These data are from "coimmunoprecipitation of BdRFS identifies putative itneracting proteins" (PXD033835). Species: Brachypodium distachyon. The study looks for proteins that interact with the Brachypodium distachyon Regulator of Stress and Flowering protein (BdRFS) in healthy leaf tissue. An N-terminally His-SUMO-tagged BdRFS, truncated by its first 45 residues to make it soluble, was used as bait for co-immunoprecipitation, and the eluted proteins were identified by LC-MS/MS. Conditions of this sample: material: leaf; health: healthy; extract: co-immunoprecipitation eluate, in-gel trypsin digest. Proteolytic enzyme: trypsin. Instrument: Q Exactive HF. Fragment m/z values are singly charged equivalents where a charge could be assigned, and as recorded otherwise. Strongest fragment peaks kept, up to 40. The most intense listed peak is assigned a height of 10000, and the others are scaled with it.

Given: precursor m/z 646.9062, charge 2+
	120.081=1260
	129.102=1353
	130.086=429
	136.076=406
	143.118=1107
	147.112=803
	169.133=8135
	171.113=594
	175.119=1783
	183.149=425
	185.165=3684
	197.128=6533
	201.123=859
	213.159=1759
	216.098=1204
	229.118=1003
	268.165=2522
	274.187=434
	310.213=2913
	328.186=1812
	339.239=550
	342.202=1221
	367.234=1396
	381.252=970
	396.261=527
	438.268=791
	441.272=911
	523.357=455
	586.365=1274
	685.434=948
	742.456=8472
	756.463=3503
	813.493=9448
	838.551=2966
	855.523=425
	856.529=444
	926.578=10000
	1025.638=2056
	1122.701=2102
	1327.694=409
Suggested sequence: GLPVLAGVNVVVR
Assignment confidence: very high, 99%
Could also be: -
Mods: none; Elemental formula: C59H105N17O15; Calculated mass: 1291.7976 Da; Precursor error: +0.2 ppm; Cleavages seen: 9 of 12; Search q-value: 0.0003; From protein: Beta-hexosaminidase (LOC100838983, I1HJE5); Protein positions: 84-96; Taxon: Brachypodium distachyon; Measured neutral mass: 1291.798 Da
Identified fragments:
	120.081=1260 (?)
	129.102=1353 (?)
	130.086=429 (?)
	136.076=406 (?)
	143.118=1107 (a2)
	147.112=803 (?)
	169.133=8135 (int PV-CO)
	171.113=594 (b2)
	175.119=1783 (y1)
	183.149=425 (?)
	185.165=3684 (int VL-CO)
	197.128=6533 (int PV)
	201.123=859 (?)
	213.159=1759 (int VL)
	216.098=1204 (?)
	229.118=1003 (?)
	268.165=2522 (b3)
	274.187=434 (y2)
	310.213=2913 (int LPV)
	328.186=1812 (?)
	339.239=550 (a4)
	342.202=1221 (?)
	367.234=1396 (b4)
	381.252=970 (int PVLA)
	396.261=527 (?)
	438.268=791 (int PVLAG)
	441.272=911 (?)
	523.357=455 (?)
	586.365=1274 (y5)
	685.434=948 (y6)
	742.456=8472 (y7)
	756.463=3503 (?)
	813.493=9448 (y8)
	838.551=2966 (?)
	855.523=425 (?)
	856.529=444 (?)
	926.578=10000 (y9)
	1025.638=2056 (y10)
	1122.701=2102 (y11)
	1327.694=409 (?)